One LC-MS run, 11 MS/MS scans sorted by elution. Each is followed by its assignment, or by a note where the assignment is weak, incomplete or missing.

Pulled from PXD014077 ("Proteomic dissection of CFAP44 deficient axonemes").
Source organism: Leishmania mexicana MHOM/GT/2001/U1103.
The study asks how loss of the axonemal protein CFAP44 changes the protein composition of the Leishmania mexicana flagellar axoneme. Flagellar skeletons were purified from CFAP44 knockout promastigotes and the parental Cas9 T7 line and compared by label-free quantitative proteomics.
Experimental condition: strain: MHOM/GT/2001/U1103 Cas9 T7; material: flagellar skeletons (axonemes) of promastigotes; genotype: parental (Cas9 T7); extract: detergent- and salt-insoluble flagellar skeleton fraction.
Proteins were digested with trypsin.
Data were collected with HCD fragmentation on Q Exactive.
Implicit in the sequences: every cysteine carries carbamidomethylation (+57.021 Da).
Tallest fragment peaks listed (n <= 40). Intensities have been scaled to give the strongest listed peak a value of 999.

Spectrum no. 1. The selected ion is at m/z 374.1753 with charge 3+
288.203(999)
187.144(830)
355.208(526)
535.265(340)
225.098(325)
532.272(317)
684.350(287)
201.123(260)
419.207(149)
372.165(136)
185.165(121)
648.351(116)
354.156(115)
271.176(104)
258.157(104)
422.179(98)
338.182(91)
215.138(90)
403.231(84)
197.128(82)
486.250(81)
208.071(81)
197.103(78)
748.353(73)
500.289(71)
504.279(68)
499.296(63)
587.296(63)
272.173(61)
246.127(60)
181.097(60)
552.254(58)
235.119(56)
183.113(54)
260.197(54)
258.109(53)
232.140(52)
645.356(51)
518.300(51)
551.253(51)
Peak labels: 419.207 [y(3) +PM[Oxidation]R]; 748.353 [y(6) +PTM]; 372.165 [b(3) +FSH]; 258.157 [y(2)-CH4SO]; 355.208 [y(3)-CH4SO]; 486.250 [y(4)-CH4SO]; 587.296 [y(5)-CH4SO]; 684.350 [y(6)-CH4SO]; 354.156 [b(3)-H2O]; 552.254 [b(5)-H2O]
Likeliest peptide: FSHPTMPM[Oxidation]R selected as M+1
Estimated confidence: very low
Other contenders: -

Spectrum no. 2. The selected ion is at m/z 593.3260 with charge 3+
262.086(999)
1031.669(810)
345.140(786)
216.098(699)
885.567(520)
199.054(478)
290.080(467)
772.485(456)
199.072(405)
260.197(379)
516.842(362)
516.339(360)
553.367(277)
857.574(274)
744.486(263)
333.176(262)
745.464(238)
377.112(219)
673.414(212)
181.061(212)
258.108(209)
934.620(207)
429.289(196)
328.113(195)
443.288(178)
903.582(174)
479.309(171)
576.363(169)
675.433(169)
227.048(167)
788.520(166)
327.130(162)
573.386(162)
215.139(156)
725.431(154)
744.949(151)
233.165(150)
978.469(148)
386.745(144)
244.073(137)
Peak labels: 260.197 [y(2) +IK]; 553.367 [y(5) +PPV]; 934.620 [y(8) +PRK]; 1031.669 [y(9) +P]; 516.339 [y(9)++]; 744.949 [y(13)++]; 290.080 [b(2) +CE]; 377.112 [b(3) +S]; 262.086 [a(2)]; 327.130 [internal ESQ-H2O]; 345.140 [internal ESQ]; 479.309 [internal PPRK]; 576.363 [internal PPRKP]; 673.414 [internal PPRKPP]; 675.433 [internal PRKPPV]; 516.842 [y(9)++ M+1]
Likeliest peptide: CESQELPPRKPPVIK
Estimated confidence: fairly high
Other contenders: -

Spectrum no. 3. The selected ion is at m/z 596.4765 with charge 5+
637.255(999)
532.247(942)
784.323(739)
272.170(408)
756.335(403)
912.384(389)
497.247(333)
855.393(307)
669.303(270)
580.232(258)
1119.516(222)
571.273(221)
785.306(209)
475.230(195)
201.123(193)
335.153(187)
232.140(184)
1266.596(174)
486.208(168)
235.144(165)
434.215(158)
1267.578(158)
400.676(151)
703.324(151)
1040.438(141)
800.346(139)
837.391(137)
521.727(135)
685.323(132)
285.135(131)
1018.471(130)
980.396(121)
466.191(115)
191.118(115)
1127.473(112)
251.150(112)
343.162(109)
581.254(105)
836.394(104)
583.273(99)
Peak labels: 232.140 [y(2) +GR]; 475.230 [y(5) +GGE]; 532.247 [y(6) +G]; 669.303 [y(7) +H]; 335.153 [y(7)++]; 756.335 [y(8) +S]; 1018.471 [y(10) +YV]; 1119.516 [y(11) +T]; 1266.596 [y(12) +F]; 434.215 [b(3) +YNR]; 571.273 [b(4) +H]; 685.323 [b(5) +N]; 343.162 [b(5)++]; 800.346 [b(6) +N[Deamidated]]; 400.676 [b(6)++]; 486.208 [b(8)++ +GN]; 521.727 [b(9)++ +A]; 837.391 [y(9)-H2O]; 836.394 [y(16)-H2O++]; 285.135 [internal HF]
Likeliest peptide: YNRHNN[Deamidated]GNAFVQSAHFTYVSHGGGEGR selected as M+1
Estimated confidence: fairly high
Other contenders: -

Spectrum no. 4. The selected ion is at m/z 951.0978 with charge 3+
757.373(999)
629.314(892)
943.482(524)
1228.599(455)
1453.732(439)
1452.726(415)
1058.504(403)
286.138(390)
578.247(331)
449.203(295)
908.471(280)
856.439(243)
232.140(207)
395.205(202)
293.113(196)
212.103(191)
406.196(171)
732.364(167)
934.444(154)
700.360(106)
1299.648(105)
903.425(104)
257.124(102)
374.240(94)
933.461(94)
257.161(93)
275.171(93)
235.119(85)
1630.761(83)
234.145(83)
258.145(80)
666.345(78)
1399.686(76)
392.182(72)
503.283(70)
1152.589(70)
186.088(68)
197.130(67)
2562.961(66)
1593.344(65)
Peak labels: 232.140 [y(2) +GR]; 395.205 [y(3) +Y]; 629.314 [y(5) +PH]; 700.360 [y(6) +A]; 757.373 [y(7) +G]; 856.439 [y(8) +V]; 943.482 [y(9) +S]; 1058.504 [y(10) +D]; 1228.599 [y(12) +GL]; 1299.648 [y(13) +A]; 212.103 [b(3)-H2O]; 186.088 [internal GQ]; 235.119 [internal PH]; 257.124 [internal AGQ]; 286.138 [internal GLD]
Likeliest peptide: GTAGQLNTCSGSSGGDTAGLDSVGAPHYGR selected as M+1
Estimated confidence: fairly high
Other contenders: -

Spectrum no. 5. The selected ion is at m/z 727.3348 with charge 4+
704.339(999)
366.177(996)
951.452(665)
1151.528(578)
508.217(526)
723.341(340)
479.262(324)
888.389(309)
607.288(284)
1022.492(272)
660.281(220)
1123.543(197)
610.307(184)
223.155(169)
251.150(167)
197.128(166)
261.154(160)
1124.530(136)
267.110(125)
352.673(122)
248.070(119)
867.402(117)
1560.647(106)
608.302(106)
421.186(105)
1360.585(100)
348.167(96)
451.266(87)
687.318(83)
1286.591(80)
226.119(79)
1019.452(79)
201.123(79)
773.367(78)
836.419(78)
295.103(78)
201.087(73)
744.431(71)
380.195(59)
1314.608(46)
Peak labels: 261.154 [y(2) +NK]; 421.186 [y(3) +C]; 508.217 [y(4) +S]; 607.288 [y(5) +V]; 704.339 [y(6) +P]; 352.673 [y(6)++]; 867.402 [y(7) +Y]; 366.177 [b(3) +VEH]; 479.262 [b(4) +I]; 610.307 [b(5) +M]; 773.367 [b(6) +Y]; 888.389 [b(7) +D]; 687.318 [y(6)-NH3]; 348.167 [b(3)-H2O]; 1123.543 [b(9)-H2O]; 1124.530 [b(9)-NH3]; 201.123 [a(2)]; 451.266 [a(4)]; 197.128 [internal PV]; 201.087 [internal AE]; 223.155 [internal HI-CO]; 226.119 [internal PQ]; 248.070 [internal SC]; 251.150 [internal HI]; 267.110 [internal EH]; 380.195 [internal EHI]; 723.341 [internal PRPQED]
Likeliest peptide: VEHIMYDPRPQEDLDAEYPVSCNK selected as M+1
Estimated confidence: fairly high
Other contenders: -

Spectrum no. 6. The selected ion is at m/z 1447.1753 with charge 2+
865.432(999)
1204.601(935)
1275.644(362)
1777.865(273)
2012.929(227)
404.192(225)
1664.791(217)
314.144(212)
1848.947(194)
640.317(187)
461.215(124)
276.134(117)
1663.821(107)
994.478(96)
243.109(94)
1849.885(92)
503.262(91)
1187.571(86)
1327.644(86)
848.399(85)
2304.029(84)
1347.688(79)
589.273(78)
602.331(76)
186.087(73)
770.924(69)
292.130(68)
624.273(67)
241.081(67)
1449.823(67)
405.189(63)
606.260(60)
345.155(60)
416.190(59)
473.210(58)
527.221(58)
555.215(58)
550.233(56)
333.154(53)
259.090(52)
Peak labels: 404.192 [y(3) +NDR]; 503.262 [y(4) +V]; 640.317 [y(5) +H]; 865.432 [y(7) +PQ]; 994.478 [y(8) +E]; 1204.601 [y(10) +PI]; 1275.644 [y(11) +A]; 1663.821 [y(15)]; 1777.865 [y(17) +GG]; 186.087 [b(3) +AGG]; 314.144 [b(4) +Q]; 461.215 [b(5) +F]; 589.273 [b(6) +Q]; 848.399 [y(7)-NH3]; 1187.571 [y(10)-NH3]; 243.109 [internal GGQ]; 276.134 [internal QF]; 292.130 [internal QY]; 333.154 [internal GQF]
Likeliest peptide: AGGQFQYEYAGGGPYAAPIEPQHVNDR selected as M+1
Estimated confidence: high
Other contenders: -

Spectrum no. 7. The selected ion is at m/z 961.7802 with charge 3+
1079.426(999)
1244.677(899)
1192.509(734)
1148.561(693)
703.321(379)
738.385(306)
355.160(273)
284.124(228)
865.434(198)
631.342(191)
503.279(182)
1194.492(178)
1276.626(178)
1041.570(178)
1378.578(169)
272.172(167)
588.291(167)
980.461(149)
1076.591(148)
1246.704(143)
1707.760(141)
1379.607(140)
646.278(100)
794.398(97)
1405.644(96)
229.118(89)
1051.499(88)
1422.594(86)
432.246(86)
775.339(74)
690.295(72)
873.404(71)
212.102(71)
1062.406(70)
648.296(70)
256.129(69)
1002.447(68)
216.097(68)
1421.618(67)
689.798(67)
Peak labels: 432.246 [y(4)]; 503.279 [y(5) +A]; 631.342 [y(6) +Q]; 794.398 [y(7) +Y]; 865.434 [y(8) +A]; 980.461 [y(9) +D]; 1051.499 [y(10) +A]; 1148.561 [y(11) +P]; 1276.626 [y(13) +GA]; 1405.644 [y(14) +E]; 588.291 [b(5)]; 703.321 [b(6) +D]; 1079.426 [b(9) +CTD]; 1192.509 [b(10) +L]; 1378.578 [b(11) +W]; 689.798 [b(11)++]; 1062.406 [b(9)-NH3]; 229.118 [internal LD]; 284.124 [internal PAD]; 355.160 [internal EGAP]; 646.278 [internal PADAYQ]; 690.295 [b(11)++ M+1]
Likeliest peptide: RGCTLDCTDLWVEGAPADAYQAGVEK selected as M+1
Estimated confidence: high
Other contenders: -

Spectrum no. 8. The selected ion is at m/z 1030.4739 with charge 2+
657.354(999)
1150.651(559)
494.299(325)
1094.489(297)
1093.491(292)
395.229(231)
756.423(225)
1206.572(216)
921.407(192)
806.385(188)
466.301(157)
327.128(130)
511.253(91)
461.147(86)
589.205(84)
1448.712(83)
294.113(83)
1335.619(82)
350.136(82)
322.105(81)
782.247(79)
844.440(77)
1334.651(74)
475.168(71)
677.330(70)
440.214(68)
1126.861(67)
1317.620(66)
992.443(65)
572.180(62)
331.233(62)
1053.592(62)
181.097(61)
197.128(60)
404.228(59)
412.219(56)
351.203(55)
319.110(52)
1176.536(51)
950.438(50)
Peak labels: 404.228 [y(3) +TQR]; 677.330 [y(5) +LC]; 806.385 [y(6) +E]; 921.407 [y(7) +D]; 992.443 [y(8) +A]; 1093.491 [y(9) +T]; 1206.572 [y(10) +L]; 1334.651 [y(11) +Q]; 350.136 [b(3) +DAY]; 1317.620 [y(11)-NH3]; 1094.489 [y(9) M+1]
Likeliest peptide: DAYCTLQLTADELCTQR selected as M+2
Estimated confidence: fairly high
Other contenders: DAYCTLQ[Deamidated]LTADELCTQR selected as M+1 (very low)
Deamidation and a 13C precursor both add about 1 Da.

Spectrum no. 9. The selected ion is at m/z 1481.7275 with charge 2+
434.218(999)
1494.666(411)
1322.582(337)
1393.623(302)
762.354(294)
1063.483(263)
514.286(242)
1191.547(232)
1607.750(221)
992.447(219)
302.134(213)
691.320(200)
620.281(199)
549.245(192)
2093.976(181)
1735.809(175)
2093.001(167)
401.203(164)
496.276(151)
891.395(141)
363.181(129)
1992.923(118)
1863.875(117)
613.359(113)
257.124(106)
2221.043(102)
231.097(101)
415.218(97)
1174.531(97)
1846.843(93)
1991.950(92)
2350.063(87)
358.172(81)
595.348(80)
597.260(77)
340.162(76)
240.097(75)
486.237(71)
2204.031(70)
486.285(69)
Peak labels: 363.181 [y(3) +GMR]; 434.218 [y(4) +A]; 549.245 [y(5) +D]; 620.281 [y(6) +A]; 691.320 [y(7) +A]; 762.354 [y(8) +A]; 891.395 [y(9) +E]; 992.447 [y(10) +T]; 1063.483 [y(11) +A]; 1191.547 [y(12) +Q]; 1322.582 [y(13) +M]; 1393.623 [y(14) +A]; 1494.666 [y(15) +T]; 1607.750 [y(16) +L]; 1735.809 [y(17) +Q]; 1863.875 [y(18) +Q]; 2221.043 [y(21) +QTQ]; 514.286 [b(5)]; 613.359 [b(6) +V]; 1846.843 [y(18)-NH3]; 496.276 [b(5)-H2O]; 595.348 [b(6)-H2O]; 231.097 [internal TE]; 257.124 [internal QQ]; 302.134 [internal TEA]; 340.162 [internal QQT-H2O]; 358.172 [internal QQT]; 401.203 [internal TEAV]; 415.218 [internal LTEA]
Likeliest peptide: VLTEAVQQTQQQLTAMQATEAAADAGMR selected as M+1
Estimated confidence: fairly high
Other contenders: -

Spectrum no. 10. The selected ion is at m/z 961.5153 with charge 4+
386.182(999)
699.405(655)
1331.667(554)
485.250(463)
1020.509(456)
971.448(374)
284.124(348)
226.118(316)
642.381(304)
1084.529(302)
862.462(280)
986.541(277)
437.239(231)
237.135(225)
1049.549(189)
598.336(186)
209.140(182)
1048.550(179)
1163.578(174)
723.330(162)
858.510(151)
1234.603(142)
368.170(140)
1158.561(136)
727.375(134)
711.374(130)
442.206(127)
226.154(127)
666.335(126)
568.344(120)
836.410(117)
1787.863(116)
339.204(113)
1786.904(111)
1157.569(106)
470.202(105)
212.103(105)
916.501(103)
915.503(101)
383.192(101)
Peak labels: 642.381 [y(6)]; 699.405 [y(7) +G]; 862.462 [y(8) +Y]; 1048.550 [y(9) +W]; 1163.578 [y(10) +D]; 1234.603 [y(11) +A]; 1331.667 [y(12) +P]; 666.335 [y(12)++]; 386.182 [b(3) +TFH]; 485.250 [b(4) +V]; 598.336 [b(5) +I]; 727.375 [b(6) +E]; 971.448 [b(8) +ED]; 1084.529 [b(9) +L]; 368.170 [b(3)-H2O]; 209.140 [internal HV-CO]; 212.103 [internal GPG]; 226.118 [internal PQ]; 226.154 [internal KP]; 237.135 [internal HV]; 284.124 [internal PAD]; 339.204 [internal LPQ]; 383.192 [internal VPAD]; 437.239 [internal PPLE]; 470.202 [internal PADW]; 568.344 [internal PQLTK]; 1049.549 [y(9) M+1]
Likeliest peptide: TFHVIEEDLPQLTKPKPPLEPVPADWYGPGVELK selected as M+3
Estimated confidence: fairly high
Other contenders: -

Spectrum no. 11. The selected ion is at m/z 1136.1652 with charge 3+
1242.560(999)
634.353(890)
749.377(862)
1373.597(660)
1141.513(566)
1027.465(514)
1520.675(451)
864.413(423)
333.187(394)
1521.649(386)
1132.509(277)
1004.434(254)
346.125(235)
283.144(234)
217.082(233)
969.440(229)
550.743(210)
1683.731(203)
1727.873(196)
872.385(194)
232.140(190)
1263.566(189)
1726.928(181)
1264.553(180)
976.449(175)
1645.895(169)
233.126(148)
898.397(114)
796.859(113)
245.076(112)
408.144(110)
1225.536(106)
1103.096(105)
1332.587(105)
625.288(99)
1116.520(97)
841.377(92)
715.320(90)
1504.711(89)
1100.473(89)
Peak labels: 232.140 [y(2) +GR]; 333.187 [y(3) +T]; 634.353 [y(6) +STI]; 749.377 [y(7) +D]; 864.413 [y(8) +D]; 1027.465 [y(9) +Y]; 1141.513 [y(10) +N]; 1242.560 [y(11) +T]; 1373.597 [y(12) +M]; 1520.675 [y(13) +F]; 1683.731 [y(14) +Y]; 1004.434 [b(9)]; 1132.509 [b(11) +GA]; 1263.566 [b(12) +M]; 796.859 [b(15)++ +LTD]; 1225.536 [y(11)-NH3]; 233.126 [a(2)]; 976.449 [a(9)]; 217.082 [internal TD]; 245.076 [internal DE]; 346.125 [internal TDE]; 408.144 [internal DEY]
Likeliest peptide: YPN[Deamidated]GNRDSVGAMLTDEYFMTNYDDSTITGR selected as M+2
Estimated confidence: medium
Other contenders: YPNGN[Deamidated]RDSVGAMLTDEYFMTNYDDSTITGR selected as M+2 (very low)